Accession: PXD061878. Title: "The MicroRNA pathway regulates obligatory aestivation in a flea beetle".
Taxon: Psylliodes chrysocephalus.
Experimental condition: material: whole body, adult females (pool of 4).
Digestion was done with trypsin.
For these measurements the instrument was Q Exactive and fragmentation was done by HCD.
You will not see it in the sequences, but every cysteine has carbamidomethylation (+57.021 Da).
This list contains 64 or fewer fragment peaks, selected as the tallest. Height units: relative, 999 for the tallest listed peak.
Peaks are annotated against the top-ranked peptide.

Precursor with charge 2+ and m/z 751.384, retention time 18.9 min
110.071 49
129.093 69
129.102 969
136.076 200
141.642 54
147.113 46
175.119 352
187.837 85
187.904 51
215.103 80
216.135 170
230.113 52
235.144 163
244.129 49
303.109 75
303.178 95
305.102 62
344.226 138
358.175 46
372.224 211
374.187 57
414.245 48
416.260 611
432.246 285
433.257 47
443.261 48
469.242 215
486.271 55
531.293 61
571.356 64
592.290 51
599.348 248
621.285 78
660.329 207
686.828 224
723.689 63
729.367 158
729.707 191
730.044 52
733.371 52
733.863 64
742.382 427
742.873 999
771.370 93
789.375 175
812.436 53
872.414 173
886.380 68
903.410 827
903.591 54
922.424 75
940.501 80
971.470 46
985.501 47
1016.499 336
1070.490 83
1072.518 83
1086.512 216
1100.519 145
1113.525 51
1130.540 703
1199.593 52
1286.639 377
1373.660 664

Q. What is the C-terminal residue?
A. R, that is, arginine.

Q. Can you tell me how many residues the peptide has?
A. 13 residues.

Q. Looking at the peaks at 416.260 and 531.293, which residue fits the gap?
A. It works out to 115.033, which fits aspartate (D) (residue mass 115.027).

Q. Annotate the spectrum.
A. y1 (175.119), y2 (303.178), y3 (416.260), y4 (531.293), y5 (660.329), y6 (789.375), y7 (903.410), y8 (1016.499), y9 (1130.540), y11 (1286.639), y12 (1373.660), b2 (216.135), b4 (372.224), b5 (486.271), b6 (599.348), b9 (971.470), b10 (1086.512), b11 (1199.593), y6-H2O (771.370), y7-NH3 (886.380), y9-NH3 (1113.525), b5-NH3 (469.242), a6 (571.356), parent-H2O²⁺ (742.382), parent-NH3²⁺ (742.873), internal-SGV (244.129), internal-SGVN (358.175)

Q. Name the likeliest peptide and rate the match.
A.
1) KSGVNINEEDIQR, high, 99%

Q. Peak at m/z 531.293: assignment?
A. You are looking at y4 at m/z 531.293, which corresponds to the last 4 residues (DIQR), charge 1+.